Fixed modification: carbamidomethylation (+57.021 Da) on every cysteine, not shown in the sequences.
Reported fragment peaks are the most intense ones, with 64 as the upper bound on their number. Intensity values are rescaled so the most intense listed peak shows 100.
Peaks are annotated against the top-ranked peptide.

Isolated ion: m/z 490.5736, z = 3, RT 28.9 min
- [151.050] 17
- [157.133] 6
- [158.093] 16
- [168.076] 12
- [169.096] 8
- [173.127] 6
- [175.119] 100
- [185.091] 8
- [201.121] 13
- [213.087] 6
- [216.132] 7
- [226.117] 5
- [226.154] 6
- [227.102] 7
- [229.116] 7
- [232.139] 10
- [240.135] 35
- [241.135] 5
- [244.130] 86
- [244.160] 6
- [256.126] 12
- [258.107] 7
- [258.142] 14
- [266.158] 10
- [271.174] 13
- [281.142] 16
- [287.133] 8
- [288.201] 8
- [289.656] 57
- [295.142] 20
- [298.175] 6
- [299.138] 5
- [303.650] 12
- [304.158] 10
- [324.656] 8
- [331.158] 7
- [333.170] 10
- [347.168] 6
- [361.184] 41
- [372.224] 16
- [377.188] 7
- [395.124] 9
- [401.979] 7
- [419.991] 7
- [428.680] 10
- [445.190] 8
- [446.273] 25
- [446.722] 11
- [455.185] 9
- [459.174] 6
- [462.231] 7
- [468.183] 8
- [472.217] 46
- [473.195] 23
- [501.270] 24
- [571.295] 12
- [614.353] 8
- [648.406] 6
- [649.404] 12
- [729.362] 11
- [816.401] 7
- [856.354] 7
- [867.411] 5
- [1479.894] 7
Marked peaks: 244.130 y2 | 372.224 y3 | 501.270 y4 | 614.353 y5 | 816.401 y7 | 266.158 b2 | 856.354 b7 | 428.680 b7++ | 226.117 y2-H2O | 227.102 y2-NH3 | 377.188 b3-H2O
Proposed peptide: HKEQMSDIEKPQ
How sure: secure, 99%
Formula: C61H100N18O22S
Calculated mass: 1468.6980 Da
Mass error: +0.6 ppm
Explained intensity: 20%
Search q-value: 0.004
Taxon: Bombyx mori
Order not fixed by the main ion series: H1-K2, E3-M5, S6-D7, P11-Q12

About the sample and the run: The sample was sourced from Bombyx mori. Conditions of this sample: material: whole animal; time: egg, freshly laid (white); stage: egg. Enzyme used for proteolysis: trypsin. Measured on Orbitrap Exploris 480 (HCD).